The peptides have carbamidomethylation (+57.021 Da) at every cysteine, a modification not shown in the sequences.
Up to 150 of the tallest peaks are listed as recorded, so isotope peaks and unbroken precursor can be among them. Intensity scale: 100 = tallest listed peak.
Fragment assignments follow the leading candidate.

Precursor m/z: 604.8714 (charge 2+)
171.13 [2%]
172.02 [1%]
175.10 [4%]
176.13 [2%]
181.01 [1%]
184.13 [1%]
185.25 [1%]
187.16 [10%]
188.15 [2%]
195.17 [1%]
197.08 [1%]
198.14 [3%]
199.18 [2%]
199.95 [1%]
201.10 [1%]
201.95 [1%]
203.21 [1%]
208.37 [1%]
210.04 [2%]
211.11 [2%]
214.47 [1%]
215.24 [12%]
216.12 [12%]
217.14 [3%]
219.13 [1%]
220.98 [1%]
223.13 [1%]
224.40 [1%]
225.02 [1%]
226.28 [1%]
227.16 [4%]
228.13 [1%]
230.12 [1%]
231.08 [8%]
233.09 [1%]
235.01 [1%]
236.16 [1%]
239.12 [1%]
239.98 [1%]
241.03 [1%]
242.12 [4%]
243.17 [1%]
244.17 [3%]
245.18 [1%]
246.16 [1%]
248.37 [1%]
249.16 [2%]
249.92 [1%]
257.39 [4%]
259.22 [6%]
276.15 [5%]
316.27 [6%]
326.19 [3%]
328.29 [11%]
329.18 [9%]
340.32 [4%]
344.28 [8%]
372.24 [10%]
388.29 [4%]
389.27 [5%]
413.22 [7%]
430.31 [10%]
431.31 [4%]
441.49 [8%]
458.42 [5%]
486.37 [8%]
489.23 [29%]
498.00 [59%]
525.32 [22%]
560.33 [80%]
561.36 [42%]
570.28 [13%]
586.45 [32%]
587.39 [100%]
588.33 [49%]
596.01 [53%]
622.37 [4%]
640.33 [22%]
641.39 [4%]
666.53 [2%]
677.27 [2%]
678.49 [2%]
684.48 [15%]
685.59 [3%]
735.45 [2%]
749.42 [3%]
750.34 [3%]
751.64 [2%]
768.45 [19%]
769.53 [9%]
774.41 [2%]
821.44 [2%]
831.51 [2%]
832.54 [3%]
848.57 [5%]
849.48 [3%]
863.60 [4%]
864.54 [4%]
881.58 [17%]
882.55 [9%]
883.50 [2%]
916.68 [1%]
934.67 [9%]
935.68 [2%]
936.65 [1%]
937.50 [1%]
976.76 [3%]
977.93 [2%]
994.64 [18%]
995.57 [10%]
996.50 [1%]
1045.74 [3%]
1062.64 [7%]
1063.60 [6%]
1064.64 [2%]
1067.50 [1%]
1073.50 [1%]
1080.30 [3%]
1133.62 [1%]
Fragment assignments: 388.29 (y3 +LQK); 525.32 (y4 +H); 640.33 (y5 +D); 768.45 (y6 +K); 881.58 (y7 +I); 994.64 (y8 +I); 498.00 (y8^2); 215.24 (b2 +TI); 328.29 (b3 +I); 684.48 (b6 +IKD); 821.44 (b7 +H); 934.67 (b8 +L); 1062.64 (b9 +Q); 622.37 (y5-18); 863.60 (y7-18); 864.54 (y7-17); 1045.74 (b9-17); 187.16 (a2); 441.49 (b4 or y7^2); 596.01 (prec-18^2); 641.39 (y5 iso1); 685.59 (b6 iso1); 769.53 (y6 iso1); 882.55 (y7 iso1); 935.68 (b8 iso1); 995.57 (y8 iso1)
Assignment: TIIIKDHLQK, probability 99%
Molecular formula: C55H97N15O15
Matched intensity: 38%
Bonds covered: 8 of 9
From protein: Transcriptional adapter 2-beta (TADA2B, Q86TJ2)
Location: 374-383
Species: Homo sapiens
Stretches of unproven order: T1-I2

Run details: Source species: Homo sapiens. Sample conditions: strain: MCF-7; material: cells; extract: immunoprecipitate, in-gel trypsin digest. Digestion of the proteins employed trypsin. The fragment scans are low resolution (about ±0.5 m/z).